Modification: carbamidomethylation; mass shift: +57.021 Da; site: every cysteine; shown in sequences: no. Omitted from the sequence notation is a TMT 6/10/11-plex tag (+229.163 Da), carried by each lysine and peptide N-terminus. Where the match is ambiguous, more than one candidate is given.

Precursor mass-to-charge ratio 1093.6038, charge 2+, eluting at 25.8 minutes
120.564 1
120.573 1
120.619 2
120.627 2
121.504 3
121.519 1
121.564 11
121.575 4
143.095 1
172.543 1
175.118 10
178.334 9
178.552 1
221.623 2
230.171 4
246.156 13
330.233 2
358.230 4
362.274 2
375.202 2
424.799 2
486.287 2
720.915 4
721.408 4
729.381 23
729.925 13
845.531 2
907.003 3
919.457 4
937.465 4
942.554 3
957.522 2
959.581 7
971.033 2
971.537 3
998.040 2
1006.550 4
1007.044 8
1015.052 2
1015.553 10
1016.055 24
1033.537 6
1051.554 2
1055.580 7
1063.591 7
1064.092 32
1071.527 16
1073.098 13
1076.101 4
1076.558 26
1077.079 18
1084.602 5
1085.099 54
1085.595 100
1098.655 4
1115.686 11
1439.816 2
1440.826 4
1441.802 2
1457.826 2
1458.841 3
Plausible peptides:
  QQQDQVDRNIKEAR | high
Molecular formula: C85[13C]8H158N28[15N]2O30; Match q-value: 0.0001; Protein match: Non-POU domain-containing octamer-binding protein (NONO, Q15233); Stretches of unproven order: Q3-D4, Q5-D7, I10-K11
Matched peaks: 175.118 (y1); 246.156 (y2); 375.202 (y3); 845.531 (y5); 959.581 (y6); 1115.686 (y7); 1457.826 (y10); 358.230 (b1); 486.287 (b2); 729.381 (b4); 1071.527 (b7); 971.033 (b12++); 1006.550 (b13++); 942.554 (y6-NH3); 1098.655 (y7-NH3); 1439.816 (y10-H2O); 1440.826 (y10-NH3); 720.915 (y10-NH3++); 998.040 (b13-NH3++); 330.233 (a1); 1084.602 (p-H2O++); 1085.099 (p-NH3++); 230.171 (whole tag); 971.537 (b12++ M+1); 1007.044 (b13++ M+1); 1085.595 (p-NH3++ M+1); 1458.841 (y10 M+1)

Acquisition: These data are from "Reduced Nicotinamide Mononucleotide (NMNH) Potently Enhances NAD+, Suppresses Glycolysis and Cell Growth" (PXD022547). Sample: Homo sapiens. Digestion enzyme: trypsin. Fragmentation: HCD; instrument: Orbitrap Fusion Lumos.